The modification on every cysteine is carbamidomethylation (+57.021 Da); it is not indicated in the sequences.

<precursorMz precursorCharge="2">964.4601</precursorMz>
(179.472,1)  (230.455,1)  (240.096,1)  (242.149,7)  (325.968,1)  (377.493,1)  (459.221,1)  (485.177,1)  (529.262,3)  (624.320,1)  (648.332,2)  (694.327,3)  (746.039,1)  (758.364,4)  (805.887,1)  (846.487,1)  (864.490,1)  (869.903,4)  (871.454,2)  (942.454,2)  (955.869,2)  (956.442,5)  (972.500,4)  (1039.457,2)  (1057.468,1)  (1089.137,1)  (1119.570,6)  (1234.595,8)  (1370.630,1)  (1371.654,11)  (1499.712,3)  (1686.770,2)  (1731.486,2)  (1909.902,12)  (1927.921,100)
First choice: ATQQQHDFTLTQTADGR(+10) (99%)
Monoisotopic mass: 1926.9059 Da; Precursor error: -0.1 ppm; Share of listed intensity explained: 79%; Bonds covered: 9 of 16; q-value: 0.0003
Interpreted peaks:
m/z 242.149: y2
m/z 529.262: y5
m/z 694.327: b6
m/z 758.364: y7
m/z 869.903: y15-NH3 2+
m/z 871.454: y8
m/z 972.500: y9
m/z 1039.457: b9-H2O
m/z 1057.468: b9
m/z 1119.570: y10
m/z 1234.595: y11
m/z 1371.654: y12
m/z 1499.712: y13
m/z 1686.770: b15
m/z 1927.921: prec

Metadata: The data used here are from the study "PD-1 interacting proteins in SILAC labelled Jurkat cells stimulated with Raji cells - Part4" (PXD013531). Biological source: Homo sapiens. Jurkat-PD-1-OST cells mixed with SILAC heavy (Lys8/Arg10) Raji cells plus SEE, lysed in n-dodecyl-β-maltoside, Strep-Tactin affinity purification, trypsin digestion; Orbitrap Fusion Lumos HCD data-dependent acquisition. Conditions of this sample: strain: Jurkat T cells with heavy-labelled Raji B cells; material: PD-1-OST affinity-purified complexes from cell lysate; extract: Strep-Tactin affinity purification. Proteolysis: trypsin. Spectra from Orbitrap Fusion Lumos. Charge deconvolution was applied to those fragments whose charge was readable.